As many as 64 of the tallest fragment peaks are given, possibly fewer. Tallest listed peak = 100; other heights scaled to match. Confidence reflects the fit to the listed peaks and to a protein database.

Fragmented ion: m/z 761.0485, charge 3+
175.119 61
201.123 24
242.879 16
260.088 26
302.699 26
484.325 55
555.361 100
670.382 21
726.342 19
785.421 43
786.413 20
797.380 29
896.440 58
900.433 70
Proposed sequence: TTGTDHLAVISGDLDDDAPLVR, probability 0.90
Modified residues: none
Theoretical neutral mass: 2280.1234 Da
Explained intensity: 77%
Cleavages seen: 8 of 21
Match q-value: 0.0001
What each peak is:
175.119 61 y1
201.123 24 int IS
242.879 16 ?
260.088 26 int SGD
302.699 26 ?
484.325 55 y4
555.361 100 y5
670.382 21 y6
726.342 19 b7
785.421 43 y7
786.413 20 ?
797.380 29 b8
896.440 58 b9
900.433 70 ?

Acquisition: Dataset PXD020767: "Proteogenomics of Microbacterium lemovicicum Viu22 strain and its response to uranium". Sample organism: Microbacterium sp. LEw-1055. Proteins separated by SDS-PAGE, bands sliced and digested with trypsin; peptides analysed by nanoLC-MS/MS on a Q Exactive HF with a 180-min gradient. Conditions of this sample: strain: Viu22. The digest was prepared with trypsin. MS instrument: Q Exactive HF.